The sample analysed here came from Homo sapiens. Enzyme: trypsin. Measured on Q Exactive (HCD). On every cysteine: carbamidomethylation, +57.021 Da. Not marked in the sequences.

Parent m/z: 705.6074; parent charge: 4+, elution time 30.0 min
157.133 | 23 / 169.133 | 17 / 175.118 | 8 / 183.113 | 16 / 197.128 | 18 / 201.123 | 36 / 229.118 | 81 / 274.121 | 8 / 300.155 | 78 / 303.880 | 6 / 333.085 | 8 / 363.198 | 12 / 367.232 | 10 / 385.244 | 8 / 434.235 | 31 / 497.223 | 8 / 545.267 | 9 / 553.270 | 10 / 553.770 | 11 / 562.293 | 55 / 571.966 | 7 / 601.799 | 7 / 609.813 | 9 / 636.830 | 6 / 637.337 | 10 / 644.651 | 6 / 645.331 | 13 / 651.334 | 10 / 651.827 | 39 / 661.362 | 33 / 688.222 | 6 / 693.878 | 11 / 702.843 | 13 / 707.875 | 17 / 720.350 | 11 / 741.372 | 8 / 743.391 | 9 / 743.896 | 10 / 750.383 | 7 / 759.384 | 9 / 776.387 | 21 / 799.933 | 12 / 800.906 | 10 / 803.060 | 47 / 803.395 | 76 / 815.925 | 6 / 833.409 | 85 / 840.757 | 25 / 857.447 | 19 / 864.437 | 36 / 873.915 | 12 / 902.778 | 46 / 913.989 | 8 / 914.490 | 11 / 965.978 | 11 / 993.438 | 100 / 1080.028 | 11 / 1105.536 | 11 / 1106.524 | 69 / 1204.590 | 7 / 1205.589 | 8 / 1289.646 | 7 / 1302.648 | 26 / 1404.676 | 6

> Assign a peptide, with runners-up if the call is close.
LDAIGEHERPAAKEPVLCGDVQATSR
Confidence in the match: confident

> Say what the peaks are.
169.133 (internal-PV-CO), 175.118 (y1), 197.128 (internal-PV), 201.123 (a2), 229.118 (b2), 274.121 (internal-LC), 300.155 (b3), 333.085 (internal-CGD), 363.198 (y3), 434.235 (y4), 497.223 (y9++), 545.267 (y5-NH3), 553.770 (y10++), 562.293 (y5), 571.966 (b16+++), 651.827 (y12++), 661.362 (y6), 720.350 (b20+++), 750.383 (b14-H2O++), 759.384 (b14++), 776.387 (y7), 803.060 (y22+++), 803.395 (y22+++ iso1), 833.409 (y8), 840.757 (y23+++), 857.447 (b16++), 864.437 (y24+++), 902.778 (y25+++), 913.989 (b17++), 914.490 (b17++ iso1), 993.438 (y9), 1080.028 (b20++), 1106.524 (y10), 1205.589 (y11), 1302.648 (y12)